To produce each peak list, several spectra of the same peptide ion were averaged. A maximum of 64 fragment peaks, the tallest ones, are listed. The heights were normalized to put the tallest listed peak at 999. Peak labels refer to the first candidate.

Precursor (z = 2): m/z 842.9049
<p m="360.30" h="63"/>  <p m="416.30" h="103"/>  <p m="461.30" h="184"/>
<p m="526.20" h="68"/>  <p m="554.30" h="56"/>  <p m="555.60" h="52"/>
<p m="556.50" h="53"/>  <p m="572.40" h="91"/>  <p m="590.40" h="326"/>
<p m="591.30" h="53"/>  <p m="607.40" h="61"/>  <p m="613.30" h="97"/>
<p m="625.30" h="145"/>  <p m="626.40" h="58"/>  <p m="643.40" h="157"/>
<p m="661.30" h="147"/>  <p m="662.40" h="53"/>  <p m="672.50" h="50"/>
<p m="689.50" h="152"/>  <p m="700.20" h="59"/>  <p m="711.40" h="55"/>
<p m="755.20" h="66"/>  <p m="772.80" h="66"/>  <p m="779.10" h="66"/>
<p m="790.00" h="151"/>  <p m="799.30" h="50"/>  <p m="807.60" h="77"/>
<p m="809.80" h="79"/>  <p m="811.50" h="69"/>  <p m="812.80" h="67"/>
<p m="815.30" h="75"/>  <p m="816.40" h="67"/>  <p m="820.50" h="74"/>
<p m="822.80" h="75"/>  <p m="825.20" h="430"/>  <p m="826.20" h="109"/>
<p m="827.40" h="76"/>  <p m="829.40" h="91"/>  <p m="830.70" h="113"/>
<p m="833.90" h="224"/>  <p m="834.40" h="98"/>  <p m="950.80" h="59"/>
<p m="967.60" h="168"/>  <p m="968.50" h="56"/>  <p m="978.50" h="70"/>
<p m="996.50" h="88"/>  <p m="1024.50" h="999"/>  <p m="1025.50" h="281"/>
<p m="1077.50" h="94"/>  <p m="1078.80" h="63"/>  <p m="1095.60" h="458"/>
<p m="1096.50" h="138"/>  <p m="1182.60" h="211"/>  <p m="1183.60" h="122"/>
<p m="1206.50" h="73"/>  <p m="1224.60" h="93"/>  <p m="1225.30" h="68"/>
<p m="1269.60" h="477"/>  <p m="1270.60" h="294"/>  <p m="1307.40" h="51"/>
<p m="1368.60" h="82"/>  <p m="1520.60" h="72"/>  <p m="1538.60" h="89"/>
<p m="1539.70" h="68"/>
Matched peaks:
- y3 +NVK, 360.30
- y4 +T, 461.30
- y5 +E, 590.40
- y6 +V, 689.50
- y8 +DY, 967.60
- y9 +G, 1024.50
- y10 +A, 1095.60
- y11 +S, 1182.60
- y12 +S, 1269.60
- y13 +V, 1368.60
- y16++ +SSA, 807.60
- b5, 416.30
- b8 +SSA, 661.30
- b11 +GDY, 996.50
- b13 +VE, 1224.60
- y6-NH3, 672.50
- b8-H2O, 643.40
- b11-H2O, 978.50
- b12-H2O, 1077.50
- b13-H2O, 1206.50
- y5-H2O or b7-H2O, 572.40
- precursor-H2O++, 833.90
- y5 13C, 591.30
- b8 13C, 662.40
- y9 13C, 1025.50
- y10 13C, 1096.50
- y11 13C, 1183.60
- y12 13C, 1270.60
Possible peptides:
  ASSAVSSAGDYVETNVK	99%
Modifications: none
Chemical formula: C70H113N19O29
Monoisotopic mass: 1683.7952 Da
Bonds covered: 11 of 16
From protein: Stress response protein ish1 (ish1, Q9Y7X6)
Position in protein: 662-678
Species: Schizosaccharomyces pombe

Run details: The sample was taken from Schizosaccharomyces pombe. Acquired with CID fragmentation. MS2 resolution: low (0.5 m/z tolerance).